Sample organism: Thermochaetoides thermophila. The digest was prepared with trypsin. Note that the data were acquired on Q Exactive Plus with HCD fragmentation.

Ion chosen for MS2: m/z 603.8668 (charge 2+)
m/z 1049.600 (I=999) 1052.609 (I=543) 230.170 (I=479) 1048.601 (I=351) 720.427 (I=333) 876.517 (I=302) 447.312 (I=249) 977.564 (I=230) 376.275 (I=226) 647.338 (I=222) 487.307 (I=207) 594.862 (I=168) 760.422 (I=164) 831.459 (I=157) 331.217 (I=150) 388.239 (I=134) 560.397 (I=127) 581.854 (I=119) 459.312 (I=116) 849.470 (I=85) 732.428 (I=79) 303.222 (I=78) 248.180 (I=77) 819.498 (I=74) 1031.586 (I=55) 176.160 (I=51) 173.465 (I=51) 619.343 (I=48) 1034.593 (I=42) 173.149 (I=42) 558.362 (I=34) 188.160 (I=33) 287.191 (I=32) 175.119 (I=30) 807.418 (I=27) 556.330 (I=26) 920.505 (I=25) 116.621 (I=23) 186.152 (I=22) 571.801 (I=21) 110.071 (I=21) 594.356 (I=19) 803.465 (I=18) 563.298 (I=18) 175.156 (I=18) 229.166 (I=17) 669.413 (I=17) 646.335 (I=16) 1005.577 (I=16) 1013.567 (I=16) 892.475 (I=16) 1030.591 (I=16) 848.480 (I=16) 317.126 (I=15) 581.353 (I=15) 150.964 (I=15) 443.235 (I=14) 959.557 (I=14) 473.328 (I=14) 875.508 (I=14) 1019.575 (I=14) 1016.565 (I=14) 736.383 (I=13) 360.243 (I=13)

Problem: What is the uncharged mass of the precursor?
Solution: 1205.719 Da, which is the difference m/z − 1.00728 multiplied by 2.

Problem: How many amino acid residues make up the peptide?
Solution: It contains 7 residues.

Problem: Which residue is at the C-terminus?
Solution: Lysine (K).

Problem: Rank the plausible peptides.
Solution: [+229.1629]-TGVC[+57.0215]IAK[+229.1629]
Match confidence: confident
Other contenders: none

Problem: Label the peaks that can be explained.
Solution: 230.170 intact tag, 720.427 y4, 876.517 y6, 447.312 y2, 376.275 y1, 647.338 b4, 487.307 b3, 594.862 p-18^2, 760.422 b5, 831.459 b6, 331.217 b1, 388.239 b2, 560.397 y3, 459.312 a3, 732.428 a5, 303.222 a1, 819.498 y5, 619.343 a4, 803.465 a6, 317.126 int(GVC[+57.0215]), 360.243 a2

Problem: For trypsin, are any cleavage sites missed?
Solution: No.